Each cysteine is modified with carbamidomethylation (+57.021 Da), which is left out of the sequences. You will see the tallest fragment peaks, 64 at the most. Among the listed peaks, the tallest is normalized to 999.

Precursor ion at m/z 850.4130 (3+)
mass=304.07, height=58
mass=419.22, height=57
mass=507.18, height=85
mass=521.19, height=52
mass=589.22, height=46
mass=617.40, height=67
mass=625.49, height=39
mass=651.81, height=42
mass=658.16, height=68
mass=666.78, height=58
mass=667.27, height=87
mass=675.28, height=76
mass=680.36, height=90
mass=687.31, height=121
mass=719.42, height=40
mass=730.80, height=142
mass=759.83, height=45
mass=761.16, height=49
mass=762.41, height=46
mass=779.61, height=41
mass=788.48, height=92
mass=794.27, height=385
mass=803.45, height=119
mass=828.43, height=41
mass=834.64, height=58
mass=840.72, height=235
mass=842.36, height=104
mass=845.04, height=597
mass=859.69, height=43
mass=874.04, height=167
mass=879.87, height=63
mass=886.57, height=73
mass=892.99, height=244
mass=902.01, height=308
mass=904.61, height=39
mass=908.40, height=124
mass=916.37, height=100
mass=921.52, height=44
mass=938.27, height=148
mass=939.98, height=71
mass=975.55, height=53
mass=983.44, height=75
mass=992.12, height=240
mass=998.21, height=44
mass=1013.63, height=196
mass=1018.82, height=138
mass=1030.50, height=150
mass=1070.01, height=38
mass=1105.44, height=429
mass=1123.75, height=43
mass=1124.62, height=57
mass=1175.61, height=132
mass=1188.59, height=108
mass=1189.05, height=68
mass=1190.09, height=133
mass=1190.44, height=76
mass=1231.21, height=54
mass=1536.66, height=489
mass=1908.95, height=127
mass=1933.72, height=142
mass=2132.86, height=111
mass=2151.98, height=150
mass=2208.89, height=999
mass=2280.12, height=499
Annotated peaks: y2 at 304.07, y5 at 617.40, y6 at 803.45, y7 at 916.37, y8 at 1013.63, y8^2 at 507.18, y10^2 at 667.27, y11^2 at 730.80, y12^2 at 788.48, y14^2 at 902.01, y15^2 at 938.27, y16^3 at 680.36, y17 at 2151.98, y18 at 2208.89, y18^2 at 1105.44, y19 at 2280.12, y20^2 at 1190.09, b7 at 675.28, b13^2 at 687.31, b14 at 1536.66, b16^2 at 874.04, b19 at 2132.86, b20^2 at 1123.75, b9-NH3 at 842.36, b14-H2O^2 at 759.83
Best hit: GIVAGNYALDDQRYPLWEAIER [secure]
Mods: none
Formula: C115H173N31O35
Precursor error: -21.1 ppm
Bond coverage: 17 of 21
Protein match: Fusion protein: glycine cleavage T-protein and glycine hydroxymethyltransferase (TOL2_C39830, K0NPS0)
Residues: 696-717
Measured neutral mass: 2548.217 Da
Order taken from the database: G1-I2, L9-D10, E18-A19, E21-R22

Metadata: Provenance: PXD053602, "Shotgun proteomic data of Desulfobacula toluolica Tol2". This one is from Desulfobacula toluolica Tol2. Experimental condition: strain: Tol2; material: cells. Digestion enzyme: trypsin. MS instrument: Bruker Daltonics amaZon series. Fragments were measured at unit resolution, so match them within 0.5 m/z.